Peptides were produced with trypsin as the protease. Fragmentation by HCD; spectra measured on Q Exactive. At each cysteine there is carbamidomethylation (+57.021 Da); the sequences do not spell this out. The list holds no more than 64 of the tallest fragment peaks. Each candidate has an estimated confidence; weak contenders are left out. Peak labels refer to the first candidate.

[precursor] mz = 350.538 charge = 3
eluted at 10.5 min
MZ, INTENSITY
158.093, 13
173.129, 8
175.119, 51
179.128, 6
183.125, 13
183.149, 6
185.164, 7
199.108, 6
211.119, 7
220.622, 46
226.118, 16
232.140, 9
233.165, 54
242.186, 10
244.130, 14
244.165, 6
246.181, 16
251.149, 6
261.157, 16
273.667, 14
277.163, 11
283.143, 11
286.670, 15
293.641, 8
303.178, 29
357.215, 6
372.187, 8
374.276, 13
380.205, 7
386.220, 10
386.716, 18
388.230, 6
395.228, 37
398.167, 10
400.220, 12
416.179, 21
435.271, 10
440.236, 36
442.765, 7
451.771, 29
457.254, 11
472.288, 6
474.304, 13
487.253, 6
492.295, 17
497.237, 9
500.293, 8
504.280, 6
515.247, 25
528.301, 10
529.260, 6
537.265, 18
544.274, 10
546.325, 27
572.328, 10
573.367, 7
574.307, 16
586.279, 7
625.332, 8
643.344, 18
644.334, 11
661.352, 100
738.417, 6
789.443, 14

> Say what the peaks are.
246.18  y2 +VK
374.28  y3 +K
546.33  y5 +GD
273.67  y5²⁺
661.35  y6 +D
789.44  y7 +K
395.23  y7²⁺
451.77  y8²⁺ +L
261.16  b2 +FL
504.28  b4 +KD
179.13  y3-NH3²⁺
643.34  y6-H2O
386.22  y7-H2O²⁺
386.72  y7-NH3²⁺
442.77  y8-H2O²⁺
487.25  b4-NH3
244.13  b4-NH3²⁺
544.27  b5-NH3
233.17  a2
242.19  int LK
357.22  int LKD
400.22  int GDKV
416.18  int KDGD

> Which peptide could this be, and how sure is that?
* FLKDGDKVK (confidence 99%)

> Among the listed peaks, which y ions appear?
y2, y3, y5, y6, y7 and y8.

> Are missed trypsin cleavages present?
2 left uncut: after K3 and K7.

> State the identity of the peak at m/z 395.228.
The identity of the m/z 395.228 peak is y7²⁺: the last 7 residues (KDGDKVK), charge 2+.